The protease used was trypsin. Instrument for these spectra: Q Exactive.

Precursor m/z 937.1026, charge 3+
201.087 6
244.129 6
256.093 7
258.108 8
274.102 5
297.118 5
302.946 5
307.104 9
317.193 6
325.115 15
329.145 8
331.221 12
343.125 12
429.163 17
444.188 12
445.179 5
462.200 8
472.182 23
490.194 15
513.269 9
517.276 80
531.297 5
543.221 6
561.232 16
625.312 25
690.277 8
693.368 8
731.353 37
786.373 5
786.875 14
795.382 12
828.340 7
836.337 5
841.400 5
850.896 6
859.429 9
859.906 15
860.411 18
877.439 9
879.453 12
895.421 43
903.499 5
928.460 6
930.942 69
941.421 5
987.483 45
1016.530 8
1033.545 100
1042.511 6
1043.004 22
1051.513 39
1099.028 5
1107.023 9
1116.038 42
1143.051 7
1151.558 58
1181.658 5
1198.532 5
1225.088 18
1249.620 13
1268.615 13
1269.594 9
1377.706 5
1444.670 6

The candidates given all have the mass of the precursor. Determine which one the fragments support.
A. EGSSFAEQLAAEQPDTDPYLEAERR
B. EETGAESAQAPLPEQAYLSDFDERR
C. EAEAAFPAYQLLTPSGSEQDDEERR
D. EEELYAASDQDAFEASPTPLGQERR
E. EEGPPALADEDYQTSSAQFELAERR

A; EGSSFAEQLAAEQPDTDPYLEAERR.

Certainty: high, 99%
Peaks accounted for:
y2 +RR 331.221
y4 +AE 531.297
y8 1033.545
y8++ 517.276
y10 +TD 1249.620
y10++ 625.312
y12++ +PD 731.353
y13++ +Q 795.382
y14++ +E 859.906
y15++ +A 895.421
y16++ +A 930.942
y17++ +L 987.483
y18++ +Q 1051.513
y19++ +E 1116.038
y20++ +A 1151.558
y21++ +F 1225.088
y22++ +S 1268.615
b3 +EGS 274.102
b8 836.337
y12-NH3 1444.670
y13-H2O++ 786.373
y13-NH3++ 786.875
y14-H2O++ 850.896
y18-H2O++ 1042.511
y18-NH3++ 1043.004
y19-H2O++ 1107.023
y20-NH3++ 1143.051
b3-H2O 256.093
b4-H2O 343.125
b5-H2O 490.194
b6-H2O 561.232
b7-H2O 690.277
int AE 201.087
int EQ 258.108
int AEQ 329.145
int PDTD 429.163
y14++ iso1 860.411